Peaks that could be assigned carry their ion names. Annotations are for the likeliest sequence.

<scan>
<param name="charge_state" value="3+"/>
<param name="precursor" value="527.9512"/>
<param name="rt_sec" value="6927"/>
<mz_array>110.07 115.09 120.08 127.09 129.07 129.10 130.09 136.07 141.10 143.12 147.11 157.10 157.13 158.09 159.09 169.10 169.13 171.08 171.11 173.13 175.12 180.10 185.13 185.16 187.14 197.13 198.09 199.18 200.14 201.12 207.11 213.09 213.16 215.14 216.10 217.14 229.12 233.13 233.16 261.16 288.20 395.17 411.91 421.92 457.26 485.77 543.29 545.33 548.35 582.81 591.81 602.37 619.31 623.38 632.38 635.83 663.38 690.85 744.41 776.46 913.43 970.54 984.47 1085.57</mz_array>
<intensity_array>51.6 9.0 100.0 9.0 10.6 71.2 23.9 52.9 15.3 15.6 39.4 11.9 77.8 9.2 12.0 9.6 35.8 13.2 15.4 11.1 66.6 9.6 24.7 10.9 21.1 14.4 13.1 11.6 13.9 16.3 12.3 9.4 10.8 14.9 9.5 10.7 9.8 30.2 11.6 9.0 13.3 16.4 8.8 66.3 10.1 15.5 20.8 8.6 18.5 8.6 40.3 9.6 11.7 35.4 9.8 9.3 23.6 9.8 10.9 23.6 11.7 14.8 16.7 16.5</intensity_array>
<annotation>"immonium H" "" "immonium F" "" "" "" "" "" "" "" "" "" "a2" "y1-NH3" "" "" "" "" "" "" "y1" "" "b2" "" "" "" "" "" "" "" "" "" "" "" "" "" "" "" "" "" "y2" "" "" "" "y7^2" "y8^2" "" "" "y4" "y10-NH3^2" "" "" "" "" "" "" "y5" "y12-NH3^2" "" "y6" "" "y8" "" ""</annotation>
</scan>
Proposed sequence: ALESPNGHLDLFLR [almost certain, 99%]
Modified residues: none; Calculated mass: 1580.8311 Da; Error: +0.4 ppm; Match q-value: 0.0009; Neutral mass: 1580.832 Da; Order not shown by the fragments: A1-L2, E3-N6, L11-F12

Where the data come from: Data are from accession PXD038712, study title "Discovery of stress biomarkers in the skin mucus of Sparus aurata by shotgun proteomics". This sample is of Sparus aurata origin. The sample: material: skin mucus; treatment: hypoxia. The proteins underwent trypsin digestion. MS used: Q Exactive.